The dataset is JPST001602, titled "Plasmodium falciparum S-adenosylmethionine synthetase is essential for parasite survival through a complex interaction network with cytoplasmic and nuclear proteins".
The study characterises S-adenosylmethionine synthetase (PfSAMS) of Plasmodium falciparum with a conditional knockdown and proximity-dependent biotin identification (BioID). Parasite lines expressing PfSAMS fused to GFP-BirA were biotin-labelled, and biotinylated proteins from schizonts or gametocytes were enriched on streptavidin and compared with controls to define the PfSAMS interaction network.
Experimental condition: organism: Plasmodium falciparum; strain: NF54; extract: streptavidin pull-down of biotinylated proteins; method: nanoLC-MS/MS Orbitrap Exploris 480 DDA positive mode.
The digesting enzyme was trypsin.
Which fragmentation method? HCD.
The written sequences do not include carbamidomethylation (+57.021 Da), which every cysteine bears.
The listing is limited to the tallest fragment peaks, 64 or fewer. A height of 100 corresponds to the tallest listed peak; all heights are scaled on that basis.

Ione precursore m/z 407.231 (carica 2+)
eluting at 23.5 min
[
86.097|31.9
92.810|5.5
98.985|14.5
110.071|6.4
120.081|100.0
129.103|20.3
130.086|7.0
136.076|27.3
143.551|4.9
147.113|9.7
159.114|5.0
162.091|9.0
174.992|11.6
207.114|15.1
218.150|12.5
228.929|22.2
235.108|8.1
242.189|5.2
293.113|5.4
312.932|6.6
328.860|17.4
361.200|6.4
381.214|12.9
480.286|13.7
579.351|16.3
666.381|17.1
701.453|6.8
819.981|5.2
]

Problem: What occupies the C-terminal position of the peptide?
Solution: K, lysine.

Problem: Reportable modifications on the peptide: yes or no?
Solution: No modification to report.

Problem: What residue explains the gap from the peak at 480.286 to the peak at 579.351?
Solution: The interval measures 99.065 and matches valine (V), residue mass 99.068.

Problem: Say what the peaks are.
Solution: {"y1 +K": 147.113, "y2 +A": 218.150, "y3 +Y": 381.214, "y4 +V": 480.286, "y5 +V": 579.351, "y6 +S": 666.381, "b2 +FS": 235.108, "y1-H2O": 129.103, "y1-NH3": 130.086, "a2": 207.114, "immonium F": 120.081, "immonium Y": 136.076}

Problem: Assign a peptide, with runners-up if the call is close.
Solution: FSVVYAK (prob. 0.99)

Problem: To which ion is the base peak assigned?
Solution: m/z 120.081 represents immonium F, namely the immonium ion of phenylalanine.